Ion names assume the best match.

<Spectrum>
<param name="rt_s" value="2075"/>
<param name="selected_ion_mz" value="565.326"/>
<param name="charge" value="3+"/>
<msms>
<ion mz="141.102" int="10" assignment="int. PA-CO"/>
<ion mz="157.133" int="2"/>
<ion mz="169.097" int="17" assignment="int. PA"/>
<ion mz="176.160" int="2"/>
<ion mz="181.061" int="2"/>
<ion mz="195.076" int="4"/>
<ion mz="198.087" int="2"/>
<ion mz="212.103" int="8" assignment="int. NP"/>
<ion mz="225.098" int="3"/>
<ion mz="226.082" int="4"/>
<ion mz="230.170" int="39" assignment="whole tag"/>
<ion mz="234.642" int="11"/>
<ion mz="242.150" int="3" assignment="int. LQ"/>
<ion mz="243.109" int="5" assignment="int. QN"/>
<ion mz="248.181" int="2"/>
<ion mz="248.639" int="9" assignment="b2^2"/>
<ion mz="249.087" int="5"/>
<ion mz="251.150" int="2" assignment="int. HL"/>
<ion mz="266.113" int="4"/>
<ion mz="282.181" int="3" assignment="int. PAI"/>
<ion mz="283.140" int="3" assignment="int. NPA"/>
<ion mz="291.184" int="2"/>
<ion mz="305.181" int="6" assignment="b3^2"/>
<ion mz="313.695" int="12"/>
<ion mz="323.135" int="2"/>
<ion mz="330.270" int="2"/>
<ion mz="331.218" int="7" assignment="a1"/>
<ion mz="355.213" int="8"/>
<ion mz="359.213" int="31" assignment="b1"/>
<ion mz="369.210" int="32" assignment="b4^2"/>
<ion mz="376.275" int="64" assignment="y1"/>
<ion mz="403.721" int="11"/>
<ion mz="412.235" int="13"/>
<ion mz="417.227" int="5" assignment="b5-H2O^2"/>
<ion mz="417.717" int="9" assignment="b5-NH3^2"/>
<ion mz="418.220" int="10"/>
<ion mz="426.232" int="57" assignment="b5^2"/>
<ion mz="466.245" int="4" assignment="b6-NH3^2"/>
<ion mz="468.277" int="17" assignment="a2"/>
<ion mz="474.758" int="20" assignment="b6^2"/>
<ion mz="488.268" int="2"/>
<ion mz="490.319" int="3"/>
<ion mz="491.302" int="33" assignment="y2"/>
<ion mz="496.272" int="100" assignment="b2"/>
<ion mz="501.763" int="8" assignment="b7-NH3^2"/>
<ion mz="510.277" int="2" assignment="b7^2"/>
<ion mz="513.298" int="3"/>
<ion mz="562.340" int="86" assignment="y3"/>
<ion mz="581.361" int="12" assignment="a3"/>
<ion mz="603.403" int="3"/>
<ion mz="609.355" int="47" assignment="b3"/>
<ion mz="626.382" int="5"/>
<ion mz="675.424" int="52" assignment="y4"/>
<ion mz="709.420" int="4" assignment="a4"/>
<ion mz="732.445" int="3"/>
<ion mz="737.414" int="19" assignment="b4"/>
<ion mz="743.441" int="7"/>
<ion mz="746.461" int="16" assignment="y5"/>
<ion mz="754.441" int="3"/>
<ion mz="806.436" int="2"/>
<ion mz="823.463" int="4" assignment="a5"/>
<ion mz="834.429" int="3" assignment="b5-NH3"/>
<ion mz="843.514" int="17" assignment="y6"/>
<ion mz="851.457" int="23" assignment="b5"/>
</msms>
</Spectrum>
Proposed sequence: [+229.1629]-EHLQNPAIADK[+229.1629]
Chance of being right: 99%
Mods: a TMT 6/10/11-plex tag on the N-terminus and a TMT 6/10/11-plex tag on K11 | Formula: C69[13C]8H126N18[15N]2O22 | Matched intensity: 85% | Backbone bonds with an ion: 10 of 10 | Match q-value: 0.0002 | Taxon: Drosophila melanogaster

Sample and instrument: This one is from Drosophila melanogaster. Sample conditions: run type: fraction series; strain: w1118; material: thorax (skeletal muscle), male; mixed conditions: age 1 week and 8 weeks; fraction: 11. Peptides were produced with trypsin as the protease. The measurements used Orbitrap Fusion as the mass spectrometer and HCD for fragmentation.